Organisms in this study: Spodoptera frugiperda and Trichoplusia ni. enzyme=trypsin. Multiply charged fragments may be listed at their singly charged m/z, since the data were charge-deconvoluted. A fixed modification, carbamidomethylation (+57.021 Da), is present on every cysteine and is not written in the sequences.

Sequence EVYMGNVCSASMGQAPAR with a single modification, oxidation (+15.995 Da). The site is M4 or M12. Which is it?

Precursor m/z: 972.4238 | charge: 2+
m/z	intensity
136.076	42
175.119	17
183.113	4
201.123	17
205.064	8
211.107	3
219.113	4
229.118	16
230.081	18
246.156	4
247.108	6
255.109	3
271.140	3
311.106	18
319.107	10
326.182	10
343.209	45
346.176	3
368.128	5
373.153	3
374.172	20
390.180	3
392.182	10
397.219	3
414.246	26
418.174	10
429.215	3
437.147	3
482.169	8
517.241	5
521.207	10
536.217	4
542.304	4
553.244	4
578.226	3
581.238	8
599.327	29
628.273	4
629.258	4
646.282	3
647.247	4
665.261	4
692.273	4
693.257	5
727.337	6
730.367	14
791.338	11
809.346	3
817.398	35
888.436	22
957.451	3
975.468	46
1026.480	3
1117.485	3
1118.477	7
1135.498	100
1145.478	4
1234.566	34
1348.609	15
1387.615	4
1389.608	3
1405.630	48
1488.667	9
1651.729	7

Site assignment: M4 (EVYM[Oxidation]GNVCSASMGQAPAR). The site that agrees with y10 at 975.468, y11 at 1135.498 and y14 at 1405.630 is M4 and not M12.

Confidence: 0.99
Labelled peaks:
175.119: y1
246.156: y2
343.209: y3
414.246: y4
542.304: y5
599.327: y6
730.367: y7
817.398: y8
888.436: y9
975.468: y10
1135.498: y11
1234.566: y12
1348.609: y13
1405.630: y14
229.118: b2
392.182: b3
809.346: b7
326.182: y3-NH3
397.219: y4-NH3
957.451: y10-H2O
1117.485: y11-H2O
1118.477: y11-NH3
1387.615: y14-H2O
1488.667: y15-CH4SO
1651.729: y16-CH4SO
211.107: b2-H2O
374.172: b3-H2O
521.207: b4-H2O
578.226: b5-H2O
646.282: b6-CH4SO
692.273: b6-H2O
693.257: b6-NH3
791.338: b7-H2O
201.123: a2
205.064: internal-M[Oxidation]G
271.140: internal-GNV
311.106: internal-YM[Oxidation]
319.107: internal-M[Oxidation]GN
368.128: internal-YM[Oxidation]G
418.174: internal-M[Oxidation]GNV
482.169: internal-YM[Oxidation]GN
136.076: imm Y